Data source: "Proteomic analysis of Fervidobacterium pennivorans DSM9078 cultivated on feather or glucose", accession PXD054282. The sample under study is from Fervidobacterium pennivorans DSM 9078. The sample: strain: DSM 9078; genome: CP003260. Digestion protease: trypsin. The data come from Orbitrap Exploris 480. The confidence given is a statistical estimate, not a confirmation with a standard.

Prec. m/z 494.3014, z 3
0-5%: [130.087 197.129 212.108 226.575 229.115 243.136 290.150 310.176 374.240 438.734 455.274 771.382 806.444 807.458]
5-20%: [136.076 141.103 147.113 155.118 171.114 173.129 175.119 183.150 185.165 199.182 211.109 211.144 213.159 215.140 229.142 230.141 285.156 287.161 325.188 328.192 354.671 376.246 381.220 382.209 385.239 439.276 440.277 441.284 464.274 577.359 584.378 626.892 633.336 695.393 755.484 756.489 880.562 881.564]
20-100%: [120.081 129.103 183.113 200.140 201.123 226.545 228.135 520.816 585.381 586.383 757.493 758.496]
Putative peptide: EVVIIGTPIDLRR
Conf.: 99%
PTMs: none
Chemical formula: C66H117N19O19
Cleavages seen: 6 of 12
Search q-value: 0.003
Protein: GTPase (Ferpe_0985, H9UC52)
Position in protein: 397-409
Organism: Fervidobacterium pennivorans
Termini: one end was not made by the enzyme
Order not shown by the fragments: E1-V2, G6-T7, P8-R12
Identified fragments: 175.119: y(1), 201.123: a(2), 211.109: b(2)-H2O, 310.176: b(3)-H2O, 328.192: b(3), 385.239: y(6)++, 464.274: y(8)++, 520.816: y(9)++, 577.359: y(10)++, 626.892: y(11)++